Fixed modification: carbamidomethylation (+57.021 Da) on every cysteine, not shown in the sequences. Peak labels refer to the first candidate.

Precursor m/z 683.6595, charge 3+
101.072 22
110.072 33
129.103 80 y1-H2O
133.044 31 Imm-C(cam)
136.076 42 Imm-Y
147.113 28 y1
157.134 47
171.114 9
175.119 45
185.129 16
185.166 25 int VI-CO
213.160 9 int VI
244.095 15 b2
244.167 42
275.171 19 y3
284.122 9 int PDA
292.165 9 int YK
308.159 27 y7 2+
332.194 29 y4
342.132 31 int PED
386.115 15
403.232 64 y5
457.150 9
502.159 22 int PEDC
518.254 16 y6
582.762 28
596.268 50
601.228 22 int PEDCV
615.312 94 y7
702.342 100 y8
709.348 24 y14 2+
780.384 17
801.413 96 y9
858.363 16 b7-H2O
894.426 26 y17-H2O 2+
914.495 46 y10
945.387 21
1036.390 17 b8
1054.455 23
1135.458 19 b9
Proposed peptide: ENYKPEDCVIVSPDAGGAK (0.99)
PTMs: only the fixed ones; Monoisotopic mass: 2047.9521 Da; Precursor mass error: +2.2 ppm; Share of listed intensity explained: 71%; Bond coverage: 12 of 18; Organism: Neurospora crassa; Precursor neutral mass: 2047.957 Da

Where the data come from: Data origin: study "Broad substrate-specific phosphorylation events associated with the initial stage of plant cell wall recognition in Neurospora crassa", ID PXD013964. The sample was sourced from Neurospora crassa. Sample conditions: strain: FGSC 2489; genotype: wild type; medium: Vogel's salts, pre-grown on 2% sucrose; treatment: cellobiose; dose: 0.5%; time: 2 minute. Protease used: trypsin. MS instrument: Q Exactive.